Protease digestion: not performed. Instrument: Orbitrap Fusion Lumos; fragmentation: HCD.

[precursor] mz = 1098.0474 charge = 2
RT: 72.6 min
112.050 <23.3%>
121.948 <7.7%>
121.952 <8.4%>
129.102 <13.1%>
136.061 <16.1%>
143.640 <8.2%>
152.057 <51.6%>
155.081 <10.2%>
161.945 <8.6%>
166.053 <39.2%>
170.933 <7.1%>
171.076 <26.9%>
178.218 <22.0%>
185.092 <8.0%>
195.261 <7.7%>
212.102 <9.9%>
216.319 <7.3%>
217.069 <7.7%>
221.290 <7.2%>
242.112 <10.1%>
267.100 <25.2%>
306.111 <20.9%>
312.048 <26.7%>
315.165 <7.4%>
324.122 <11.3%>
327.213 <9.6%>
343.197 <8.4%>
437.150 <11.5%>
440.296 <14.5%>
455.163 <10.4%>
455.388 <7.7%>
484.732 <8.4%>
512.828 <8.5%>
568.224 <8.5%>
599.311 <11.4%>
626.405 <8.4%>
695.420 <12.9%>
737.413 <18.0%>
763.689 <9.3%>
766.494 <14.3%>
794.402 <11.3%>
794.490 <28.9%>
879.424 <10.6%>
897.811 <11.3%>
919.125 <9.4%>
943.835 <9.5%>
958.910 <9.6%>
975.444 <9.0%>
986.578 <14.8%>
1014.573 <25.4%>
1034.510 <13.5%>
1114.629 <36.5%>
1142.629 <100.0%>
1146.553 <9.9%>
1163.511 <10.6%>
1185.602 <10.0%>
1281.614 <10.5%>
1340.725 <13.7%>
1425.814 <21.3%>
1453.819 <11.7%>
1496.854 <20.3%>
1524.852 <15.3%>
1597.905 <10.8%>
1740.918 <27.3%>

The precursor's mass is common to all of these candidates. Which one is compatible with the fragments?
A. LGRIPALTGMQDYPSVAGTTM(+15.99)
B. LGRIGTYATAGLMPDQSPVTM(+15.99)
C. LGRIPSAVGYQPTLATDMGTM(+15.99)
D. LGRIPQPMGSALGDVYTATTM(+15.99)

C
Match counts for b and y ions: 4 for A, 4 for B, 14 for C and 4 for D.

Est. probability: 99%
Annotated peaks:
| m/z | ion |
|---|---|
| 166.053 | y1 |
| 267.100 | y2 |
| 306.111 | y3-H2O |
| 315.165 | SAVG internal |
| 324.122 | y3 |
| 327.213 | b3 |
| 437.150 | y4-H2O |
| 440.296 | b4 |
| 455.163 | y4 |
| 695.420 | b7 |
| 766.494 | a8 |
| 794.490 | b8 |
| 986.578 | a10 |
| 1014.573 | b10 |
| 1114.629 | a11 |
| 1142.629 | b11 |
| 1163.511 | y11-H2O |
| 1340.725 | b13 |
| 1425.814 | a14 |
| 1453.819 | b14 |
| 1496.854 | a15 |
| 1524.852 | b15 |
| 1740.918 | b17 |